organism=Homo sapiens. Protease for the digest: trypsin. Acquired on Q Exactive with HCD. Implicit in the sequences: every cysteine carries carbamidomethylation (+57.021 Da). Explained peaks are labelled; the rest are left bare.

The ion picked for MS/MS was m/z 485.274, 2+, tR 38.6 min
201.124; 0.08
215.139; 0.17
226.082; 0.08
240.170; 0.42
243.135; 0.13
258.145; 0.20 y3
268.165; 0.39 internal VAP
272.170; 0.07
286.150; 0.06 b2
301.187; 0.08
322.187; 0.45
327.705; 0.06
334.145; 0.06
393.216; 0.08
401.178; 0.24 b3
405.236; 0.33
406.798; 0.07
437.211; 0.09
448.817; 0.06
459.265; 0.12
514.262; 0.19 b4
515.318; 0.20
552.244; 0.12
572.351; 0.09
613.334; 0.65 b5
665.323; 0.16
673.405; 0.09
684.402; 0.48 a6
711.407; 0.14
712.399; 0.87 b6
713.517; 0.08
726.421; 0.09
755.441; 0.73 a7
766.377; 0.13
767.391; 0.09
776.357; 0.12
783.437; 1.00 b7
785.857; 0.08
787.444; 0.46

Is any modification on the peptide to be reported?
No, none to report.

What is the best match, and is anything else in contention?
REDLVVAPA [99%]

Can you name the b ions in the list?
b2, b3, b4, b5, b6 and b7.

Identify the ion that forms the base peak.
Assignment for m/z 783.437: b7, i.e. the first 7 residues (REDLVVA), charge 1+.